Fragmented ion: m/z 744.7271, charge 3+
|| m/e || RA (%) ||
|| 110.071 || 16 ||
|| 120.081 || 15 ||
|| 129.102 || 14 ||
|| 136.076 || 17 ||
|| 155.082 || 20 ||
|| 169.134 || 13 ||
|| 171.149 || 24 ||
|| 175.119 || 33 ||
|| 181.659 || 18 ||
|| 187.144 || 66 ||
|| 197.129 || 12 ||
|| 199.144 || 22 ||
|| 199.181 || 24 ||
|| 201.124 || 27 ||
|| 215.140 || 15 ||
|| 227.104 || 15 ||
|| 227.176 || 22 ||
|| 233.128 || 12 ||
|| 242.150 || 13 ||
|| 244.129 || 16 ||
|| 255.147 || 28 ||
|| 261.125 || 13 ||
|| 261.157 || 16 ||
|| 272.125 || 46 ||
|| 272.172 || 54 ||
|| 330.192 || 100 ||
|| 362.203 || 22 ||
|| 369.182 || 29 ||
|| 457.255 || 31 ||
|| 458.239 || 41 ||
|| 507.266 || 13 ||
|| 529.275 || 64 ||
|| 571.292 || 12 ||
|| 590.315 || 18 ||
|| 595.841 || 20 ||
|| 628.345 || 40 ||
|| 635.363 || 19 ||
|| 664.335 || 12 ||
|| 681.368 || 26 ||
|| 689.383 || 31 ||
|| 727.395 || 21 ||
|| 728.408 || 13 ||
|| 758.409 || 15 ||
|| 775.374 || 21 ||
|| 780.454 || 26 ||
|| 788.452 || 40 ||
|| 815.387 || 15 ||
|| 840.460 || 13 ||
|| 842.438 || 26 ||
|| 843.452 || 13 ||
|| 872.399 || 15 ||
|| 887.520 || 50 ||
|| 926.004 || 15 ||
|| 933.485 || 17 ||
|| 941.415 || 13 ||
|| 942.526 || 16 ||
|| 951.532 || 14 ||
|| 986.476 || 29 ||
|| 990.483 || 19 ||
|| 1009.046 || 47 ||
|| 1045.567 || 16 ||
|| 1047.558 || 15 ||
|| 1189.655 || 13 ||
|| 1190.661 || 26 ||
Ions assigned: 261.157 -> y3; 362.203 -> y4; 590.315 -> y6; 689.383 -> y7; 788.452 -> y8; 887.520 -> y9; 155.082 -> b2; 775.374 -> b8; 986.476 -> b11; 129.102 -> y1-H2O; 244.129 -> y3-NH3; 110.071 -> immonium H; 136.076 -> immonium Y
Peptide candidates: {"GPHAPDSLPGGPYVVVVDLTGGK": "90%"}
Monoisotopic mass: 2231.1586 Da; Share of listed intensity explained: 20%; Cleavages seen: 9 of 22; Protein: ESX-1 secretion system protein EccCa1 (eccCa1, P9WNB3); Protein positions: 306-328; Order not shown by the fragments: G1-P2, H3-L8, P9-G11, P12-V14, D18-L19, G21-K23

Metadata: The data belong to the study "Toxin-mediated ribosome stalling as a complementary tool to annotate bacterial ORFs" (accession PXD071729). This sample is of Mycobacterium tuberculosis H37Rv origin. Digestion protease: trypsin. Measured on Orbitrap Eclipse.